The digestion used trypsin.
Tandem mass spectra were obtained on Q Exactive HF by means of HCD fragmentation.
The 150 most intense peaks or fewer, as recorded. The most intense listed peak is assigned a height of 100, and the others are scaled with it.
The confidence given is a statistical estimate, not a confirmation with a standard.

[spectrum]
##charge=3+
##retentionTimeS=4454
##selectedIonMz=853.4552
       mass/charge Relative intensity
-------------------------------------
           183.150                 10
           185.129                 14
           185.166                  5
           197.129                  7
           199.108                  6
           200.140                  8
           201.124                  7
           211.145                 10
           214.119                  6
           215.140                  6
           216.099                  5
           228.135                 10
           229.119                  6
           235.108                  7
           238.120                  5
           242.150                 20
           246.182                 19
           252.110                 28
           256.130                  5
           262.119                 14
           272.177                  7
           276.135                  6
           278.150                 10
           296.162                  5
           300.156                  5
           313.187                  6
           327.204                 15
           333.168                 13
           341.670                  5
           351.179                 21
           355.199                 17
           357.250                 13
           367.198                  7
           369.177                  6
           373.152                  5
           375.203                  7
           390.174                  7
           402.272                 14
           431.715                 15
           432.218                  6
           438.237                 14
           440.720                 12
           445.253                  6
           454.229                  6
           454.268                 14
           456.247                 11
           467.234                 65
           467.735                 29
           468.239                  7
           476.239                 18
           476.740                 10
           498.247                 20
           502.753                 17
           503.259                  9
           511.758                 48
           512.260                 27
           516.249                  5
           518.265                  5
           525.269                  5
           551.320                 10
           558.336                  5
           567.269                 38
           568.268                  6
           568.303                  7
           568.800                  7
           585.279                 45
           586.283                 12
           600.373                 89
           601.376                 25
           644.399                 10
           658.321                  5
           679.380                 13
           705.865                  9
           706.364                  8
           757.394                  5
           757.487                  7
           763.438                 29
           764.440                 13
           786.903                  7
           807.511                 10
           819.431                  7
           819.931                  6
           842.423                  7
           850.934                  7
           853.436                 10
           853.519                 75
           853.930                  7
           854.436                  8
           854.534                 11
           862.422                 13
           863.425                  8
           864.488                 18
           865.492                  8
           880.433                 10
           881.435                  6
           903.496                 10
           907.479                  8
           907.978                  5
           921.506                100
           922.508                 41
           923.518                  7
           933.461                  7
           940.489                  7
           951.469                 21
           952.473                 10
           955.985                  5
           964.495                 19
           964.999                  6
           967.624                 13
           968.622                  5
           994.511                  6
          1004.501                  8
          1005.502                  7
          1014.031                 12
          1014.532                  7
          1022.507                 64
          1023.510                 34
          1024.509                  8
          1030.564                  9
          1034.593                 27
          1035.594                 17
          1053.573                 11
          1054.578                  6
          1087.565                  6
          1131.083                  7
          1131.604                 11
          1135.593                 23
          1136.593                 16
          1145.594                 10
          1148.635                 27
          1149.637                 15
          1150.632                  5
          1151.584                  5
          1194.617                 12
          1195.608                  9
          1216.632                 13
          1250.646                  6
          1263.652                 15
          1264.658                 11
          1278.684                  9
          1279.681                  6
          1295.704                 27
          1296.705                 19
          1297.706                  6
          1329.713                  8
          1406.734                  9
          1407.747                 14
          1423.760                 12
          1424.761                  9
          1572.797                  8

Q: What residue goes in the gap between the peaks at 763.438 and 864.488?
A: The gap is 101.050, which matches threonine (T), residue mass 101.048.

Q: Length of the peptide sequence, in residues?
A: 24 amino acid residues.

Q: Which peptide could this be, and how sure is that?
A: HNVFSPPTAALQFNLGTYPTGVVK, 99%

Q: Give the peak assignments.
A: y2 (246.182) | y4 (402.272) | y6 (600.373) | y7 (763.438) | y8 (864.488) | y9 (921.506) | y10 (1034.593) | y11 (1148.635) | y12 (1295.704) | y13 (1423.760) | b2 (252.110) | b3 (351.179) | b4 (498.247) | b5 (585.279) | b6^2 (341.670) | b8 (880.433) | b8^2 (440.720) | b9 (951.469) | b9^2 (476.239) | b10 (1022.507) | b10^2 (511.758) | b11 (1135.593) | b11^2 (568.303) | b12 (1263.652) | b13^2 (705.865) | b15^2 (819.431) | y9-18 (903.496) | y11-17 (1131.604) | y12-17 (1278.684) | y13-17 (1406.734) | b3-18 (333.168) | b5-18 (567.269) | b8-18 (862.422) | b8-18^2 (431.715) | b9-18 (933.461) | b9-18^2 (467.234) | b10-18 (1004.501) | b10-18^2 (502.753) | a10 (994.511) | prec^2 (1279.681) | internal AL (185.129) | internal PT (199.108) | internal NL-28 (200.140) | internal NV (214.119) | internal NL (228.135) | internal FS (235.108) | internal PTG-18 (238.120) | internal LQ (242.150) | internal PTG (256.130) | internal FN (262.119) | internal QF (276.135) | internal PPT-18 (278.150) | internal PPT (296.162) | internal ALQ (313.187) | internal PTGV (355.199) | internal PPTA (367.198) | internal FNL (375.203) | internal PPTAA (438.237) | internal PTAAL (454.268) | internal LQFN (503.259) | internal PPTAAL (551.320) | b8-18^2 iso1 (432.218) | b9-18^2 iso1 (467.735) | b9-18^2 iso2 (468.239) | b9^2 iso1 (476.740) | b10^2 iso1 (512.260) | b5-18 iso1 (568.268) | b11^2 iso1 (568.800) | b5 iso1 (586.283) | y6 iso1 (601.376) | b13^2 iso1 (706.364) | y7 iso1 (764.440) | b15^2 iso1 (819.931) | b8-18 iso1 (863.425) | y8 iso1 (865.492) | b8 iso1 (881.435) | y9 iso1 (922.508) | y9 iso2 (923.518) | b9 iso1 (952.473) | b10-18 iso1 (1005.502) | b10 iso1 (1023.510) | b10 iso2 (1024.509) | y10 iso1 (1035.594) | b11 iso1 (1136.593) | y11 iso1 (1149.637) | y11 iso2 (1150.632) | b12 iso1 (1264.658) | y12 iso1 (1296.705) | y12 iso2 (1297.706) | y13-17 iso1 (1407.747) | y13 iso1 (1424.761)

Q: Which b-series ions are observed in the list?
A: b2, b3, b4, b5, b6, b8, b9, b10, b11, b12, b13 and b15.

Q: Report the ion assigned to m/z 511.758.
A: m/z 511.758 is labelled b10^2, which refers to the first 10 residues (HNVFSPPTAA), charge 2+.

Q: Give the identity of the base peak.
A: The m/z 921.506 peak is y9, meaning the last 9 residues (GTYPTGVVK), charge 1+.

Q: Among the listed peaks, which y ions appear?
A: y2, y4, y6, y7, y8, y9, y10, y11, y12 and y13.